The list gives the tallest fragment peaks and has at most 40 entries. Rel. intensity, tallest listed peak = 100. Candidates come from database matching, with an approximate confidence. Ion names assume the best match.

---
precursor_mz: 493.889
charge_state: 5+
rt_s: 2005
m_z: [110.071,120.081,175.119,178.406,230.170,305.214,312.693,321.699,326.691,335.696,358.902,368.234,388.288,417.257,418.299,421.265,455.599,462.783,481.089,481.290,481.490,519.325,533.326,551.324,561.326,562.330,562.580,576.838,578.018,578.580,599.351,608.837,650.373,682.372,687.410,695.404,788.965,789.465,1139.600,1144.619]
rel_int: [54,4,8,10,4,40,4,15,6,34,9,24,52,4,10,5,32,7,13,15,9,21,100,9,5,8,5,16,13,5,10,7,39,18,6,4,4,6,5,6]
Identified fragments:
* 175.119 = y(1) +R
* 421.265 = y(4)^2 +YAK(tmtpro)
* 551.324 = y(6)^2 +LM(ox)
* 608.837 = y(7)^2 +D
* 682.372 = y(8)^2 +F
* 599.351 = y(9)^3 +K(tmtpro)
* 418.299 = b(1) +(tmtpro)-L
* 533.326 = b(2) +D
* 335.696 = b(3)^2 +H
* 368.234 = b(4)^3 +K(tmtpro)
* 417.257 = b(5)^3 +F
* 455.599 = b(6)^3 +D
* 519.325 = y(6)-64^2
* 576.838 = y(7)-64^2
* 650.373 = y(8)-64^2
* 326.691 = b(3)-18^2
* 481.089 = p-64^5
* 695.404 = internal K(tmtpro)FD
* 110.071 = imm(H)
* 120.081 = imm(F)
* 305.214 = intact tag
* 481.290 = p-64^5 13C
* 481.490 = p-64^5 13C2
Matches: {"(tmtpro)-LDHK(tmtpro)FDLM(ox)YAK(tmtpro)R": "99%"}
Modifications: a TMTpro tag on the N-terminus, a TMTpro tag on K4, oxidation on M8 and a TMTpro tag on K11
Elemental formula: C94[13C]21H184N22[15N]6O28S
Explained intensity: 75%
Observed mass: 2464.409 Da
Residues the ladder does not order: L7-M8, Y9-K11

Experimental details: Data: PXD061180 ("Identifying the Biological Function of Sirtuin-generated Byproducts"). The biological source of the sample is Homo sapiens. Sample conditions: strain: HCT116; material: cell lysate; extract: soluble fraction after 48-58 °C heat gradient; multiplexed treatments: water control, O-acetyl-ADP-ribose, ADP-ribose, nicotinamide, NAD, AMP (1 mM each). Enzyme used for proteolysis: trypsin. Precursors were fragmented using HCD; instrument: Orbitrap Fusion Lumos.